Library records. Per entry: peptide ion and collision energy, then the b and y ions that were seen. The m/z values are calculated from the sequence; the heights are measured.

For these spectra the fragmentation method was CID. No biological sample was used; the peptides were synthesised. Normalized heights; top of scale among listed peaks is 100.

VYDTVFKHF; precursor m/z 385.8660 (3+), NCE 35
166.086 4 [y_1]
216.124 1 [y_3 2+]
263.139 5 [b_2]
289.658 2 [y_4 2+]
303.145 1 [y_2]
339.192 1 [y_5 2+]
378.166 1 [b_3]
389.716 1 [y_6 2+]
427.226 1 [b_7 2+]
431.240 1 [y_3]
447.229 54 [y_7 2+]
479.214 1 [b_4]
495.756 2 [b_8 2+]
528.761 100 [y_8 2+]
578.282 3 [b_5]
578.309 3 [y_4]
677.377 1 [y_5]
725.350 1 [b_6]
778.425 1 [y_6]
853.445 1 [b_7]
893.452 1 [y_7]

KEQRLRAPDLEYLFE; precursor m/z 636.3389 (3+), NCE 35
258.145 1 [b_2]
295.129 11 [y_2]
328.198 1 [b_5 2+]
406.248 1 [b_6 2+]
408.213 1 [y_3]
441.767 1 [b_7 2+]
490.293 1 [b_8 2+]
542.305 1 [b_4]
547.807 3 [b_9 2+]
571.276 1 [y_4]
604.349 2 [b_10 2+]
626.814 1 [y_10 2+]
655.389 1 [b_5]
668.870 5 [b_11 2+]
683.356 1 [y_11 2+]
700.319 1 [y_5]
750.402 16 [b_12 2+]
761.407 1 [y_12 2+]
806.944 100 [b_13 2+]
811.490 1 [b_6]
813.403 1 [y_6]
825.436 2 [y_13 2+]
880.478 71 [b_14 2+]
882.527 2 [b_7]
889.957 3 [y_14 2+]
928.430 1 [y_7]
979.580 1 [b_8]
1025.483 1 [y_8]
1094.607 1 [b_9]
1096.520 1 [y_9]
1365.705 1 [y_11]

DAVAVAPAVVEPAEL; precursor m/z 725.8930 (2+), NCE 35
261.145 2 [y_2]
286.140 8 [b_3]
332.182 1 [y_3]
357.177 19 [b_4]
429.234 18 [y_4]
456.245 46 [b_5]
527.282 35 [b_6]
558.277 22 [y_5]
624.335 7 [b_7]
657.345 20 [y_6]
695.372 23 [b_8]
756.414 11 [y_7]
794.441 20 [b_9]
827.451 5 [y_8]
893.509 33 [b_10]
924.504 60 [y_9]
995.541 100 [y_10]
1022.552 32 [b_11]
1094.609 7 [y_11]
1119.604 1 [b_12]
1165.646 6 [y_12]
1190.642 7 [b_13]
1264.715 1 [y_13]
1319.684 3 [b_14]
1335.752 1 [y_14]

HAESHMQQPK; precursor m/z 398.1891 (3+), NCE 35
147.113 5 [y_1]
209.103 13 [b_2]
213.093 1 [b_4 2+]
244.166 11 [y_2]
281.622 100 [b_5 2+]
316.165 10 [y_5 2+]
338.146 10 [b_3]
347.142 8 [b_6 2+]
372.224 6 [y_3]
384.695 16 [y_6 2+]
411.172 13 [b_7 2+]
425.178 11 [b_4]
428.211 47 [y_7 2+]
475.201 42 [b_8 2+]
492.732 11 [y_8 2+]
500.283 19 [y_4]
528.251 38 [y_9 2+]
562.237 14 [b_5]
631.323 36 [y_5]
693.277 3 [b_6]
768.382 1 [y_6]
821.336 3 [b_7]
855.414 1 [y_7]
949.394 1 [b_8]

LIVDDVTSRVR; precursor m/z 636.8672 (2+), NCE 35
227.175 7 [b_2]
274.187 4 [y_2]
309.688 2 [y_5 2+]
326.244 2 [b_3]
359.222 53 [y_6 2+]
416.735 100 [y_7 2+]
430.288 2 [y_3]
441.271 2 [b_4]
474.249 7 [y_8 2+]
500.277 10 [b_9 2+]
517.320 4 [y_4]
523.783 21 [y_9 2+]
549.811 1 [b_10 2+]
556.298 8 [b_5]
580.325 10 [y_10 2+]
618.368 10 [y_5]
655.366 1 [b_6]
717.437 19 [y_6]
756.414 1 [b_7]
832.464 7 [y_7]
843.446 1 [b_8]
947.490 4 [y_8]
999.547 10 [b_9]
1046.559 5 [y_9]
1098.615 15 [b_10]
1159.643 1 [y_10]

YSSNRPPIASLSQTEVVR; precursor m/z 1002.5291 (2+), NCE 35
338.135 2 [b_3]
373.256 8 [y_3]
452.178 3 [b_4]
493.756 1 [b_9 2+]
502.298 3 [y_4]
537.272 1 [b_10 2+]
545.299 2 [y_10 2+]
603.346 3 [y_5]
608.279 37 [b_5]
637.330 1 [b_12 2+]
650.367 1 [y_12 2+]
698.893 11 [y_13 2+]
701.360 4 [b_13 2+]
705.331 2 [b_6]
731.405 4 [y_6]
802.384 2 [b_7]
816.405 5 [b_15 2+]
818.437 8 [y_7]
833.965 5 [y_15 2+]
865.939 4 [b_16 2+]
877.481 7 [y_16 2+]
915.468 11 [b_8]
915.473 11 [b_17 2+]
931.521 5 [y_8]
986.505 15 [b_9]
1018.553 12 [y_9]
1073.537 3 [b_10]
1089.590 13 [y_10]
1186.621 7 [b_11]
1202.674 4 [y_11]
1273.654 3 [b_12]
1299.727 12 [y_12]
1396.779 100 [y_13]
1401.712 7 [b_13]
1502.760 2 [b_14]
1552.881 1 [y_14]
1631.802 14 [b_15]
1730.871 2 [b_16]
1829.939 15 [b_17]

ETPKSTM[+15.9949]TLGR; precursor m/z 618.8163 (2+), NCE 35
175.119 1 [y_1]
231.098 1 [b_2]
232.140 1 [y_2]
272.142 1 [b_5 2+]
297.157 1 [y_5 2+]
328.150 1 [b_3]
345.224 1 [y_3]
347.681 1 [y_6 2+]
391.197 1 [y_7 2+]
396.184 1 [b_7 2+]
446.272 2 [y_4]
455.245 2 [y_8 2+]
456.245 1 [b_4]
503.771 100 [y_9 2+]
543.277 1 [b_5]
554.295 22 [y_10 2+]
593.308 2 [y_5]
644.325 1 [b_6]
694.355 3 [y_6]
781.387 16 [y_7]
791.360 1 [b_7]
892.408 1 [b_8]
909.482 2 [y_8]
1005.492 1 [b_9]
1006.535 3 [y_9]
1062.514 1 [b_10]
1107.583 1 [y_10]

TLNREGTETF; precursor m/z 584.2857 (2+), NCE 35
166.086 3 [y_1]
215.139 13 [b_2]
267.134 39 [y_2]
307.666 1 [b_5 2+]
329.182 1 [b_3]
336.177 1 [b_6 2+]
386.701 2 [b_7 2+]
396.177 5 [y_3]
420.198 1 [y_7 2+]
451.222 11 [b_8 2+]
477.220 4 [y_8 2+]
485.283 23 [b_4]
497.224 4 [y_4]
501.746 100 [b_9 2+]
533.762 4 [y_9 2+]
554.246 8 [y_5]
614.326 17 [b_5]
671.347 13 [b_6]
683.288 9 [y_6]
772.395 24 [b_7]
839.389 10 [y_7]
901.437 75 [b_8]
953.432 56 [y_8]
1002.485 25 [b_9]
1066.516 1 [y_9]

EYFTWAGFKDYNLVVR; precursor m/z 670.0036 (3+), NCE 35
243.674 1 [y_4 2+]
274.187 4 [y_2]
293.113 2 [b_2]
300.695 1 [y_5 2+]
373.256 19 [y_3]
382.227 3 [y_6 2+]
439.740 1 [y_7 2+]
440.182 1 [b_3]
486.340 10 [y_4]
503.788 13 [y_8 2+]
541.229 1 [b_4]
577.322 11 [y_9 2+]
600.383 15 [y_5]
605.833 35 [y_10 2+]
623.282 1 [b_10 2+]
641.351 100 [y_11 2+]
704.814 1 [b_11 2+]
727.309 1 [b_5]
734.391 59 [y_12 2+]
763.446 4 [y_6]
784.915 45 [y_13 2+]
798.346 1 [b_6]
818.378 2 [b_13 2+]
855.367 1 [b_7]
878.473 8 [y_7]
939.981 1 [y_15 2+]
1002.436 1 [b_8]
1006.568 1 [y_8]
1210.658 1 [y_10]
1245.557 1 [b_10]

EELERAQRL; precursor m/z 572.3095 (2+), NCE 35
244.153 1 [y_4 2+]
259.092 3 [b_2]
288.203 3 [y_2]
322.204 27 [y_5 2+]
329.164 1 [b_5 2+]
372.177 1 [b_3]
386.725 21 [y_6 2+]
416.262 6 [y_3]
428.712 1 [b_7 2+]
443.267 59 [y_7 2+]
487.299 17 [y_4]
501.219 1 [b_4]
506.762 100 [b_8 2+]
507.788 46 [y_8 2+]
643.400 2 [y_5]
657.320 5 [b_5]
728.357 3 [b_6]
772.442 1 [y_6]
856.416 8 [b_7]
885.526 1 [y_7]
1012.517 1 [b_8]

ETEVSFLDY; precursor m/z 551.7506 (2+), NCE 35
182.081 52 [y_1]
231.098 2 [b_2]
297.108 55 [y_2]
360.140 8 [b_3]
410.192 64 [y_3]
459.209 30 [b_4]
546.241 1 [b_5]
557.261 8 [y_4]
644.293 48 [y_5]
693.309 54 [b_6]
743.361 9 [y_6]
806.393 58 [b_7]
872.404 1 [y_7]
921.420 100 [b_8]
973.451 1 [y_8]

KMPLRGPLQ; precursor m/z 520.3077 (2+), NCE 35
147.076 1 [y_1]
260.143 12 [b_2]
260.160 12 [y_2]
342.205 1 [b_6 2+]
342.214 1 [y_6 2+]
357.195 1 [b_3]
357.213 1 [y_3]
390.731 24 [b_7 2+]
390.740 24 [y_7 2+]
414.235 3 [y_4]
447.273 9 [b_8 2+]
456.260 19 [y_8 2+]
470.280 1 [b_4]
570.336 2 [y_5]
626.381 2 [b_5]
683.402 2 [b_6]
683.420 2 [y_6]
780.455 100 [b_7]
780.473 100 [y_7]
893.539 6 [b_8]
911.513 19 [y_8]

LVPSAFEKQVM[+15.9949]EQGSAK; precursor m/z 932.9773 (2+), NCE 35
305.182 1 [y_3]
310.213 1 [b_3]
362.203 1 [y_4]
397.245 1 [b_4]
433.208 1 [y_8 2+]
468.282 1 [b_5]
490.262 2 [y_5]
497.237 1 [y_9 2+]
550.311 1 [b_10 2+]
615.350 1 [b_6]
619.305 2 [y_6]
625.806 1 [y_11 2+]
688.350 1 [b_12 2+]
699.340 2 [y_12 2+]
734.859 2 [y_13 2+]
744.393 3 [b_7]
752.379 1 [b_13 2+]
766.340 3 [y_7]
826.901 100 [y_15 2+]
859.925 1 [b_16 2+]
865.408 3 [y_8]
872.488 1 [b_8]
876.435 2 [y_16 2+]
993.467 5 [y_9]
1000.546 2 [b_9]
1099.615 3 [b_10]
1121.562 5 [y_10]
1246.650 1 [b_11]
1250.604 2 [y_11]
1375.693 2 [b_12]
1397.673 3 [y_12]
1468.710 1 [y_13]
1503.751 1 [b_13]
1555.742 1 [y_14]
1560.773 1 [b_14]
1647.805 1 [b_15]
1652.795 2 [y_15]

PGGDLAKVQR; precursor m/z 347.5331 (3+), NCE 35
152.092 1 [y_2 2+]
155.081 2 [b_2]
175.119 6 [y_1]
201.627 3 [y_3 2+]
212.103 2 [b_3]
265.674 11 [y_4 2+]
301.193 5 [y_5 2+]
303.178 12 [y_2]
320.177 2 [b_7 2+]
327.130 27 [b_4]
357.735 47 [y_6 2+]
369.711 2 [b_8 2+]
402.246 28 [y_3]
415.248 5 [y_7 2+]
433.740 1 [b_9 2+]
440.214 5 [b_5]
443.759 11 [y_8 2+]
472.270 100 [y_9 2+]
511.251 5 [b_6]
530.341 9 [y_4]
601.378 3 [y_5]
639.346 2 [b_7]
714.462 1 [y_6]
738.414 1 [b_8]
829.489 1 [y_7]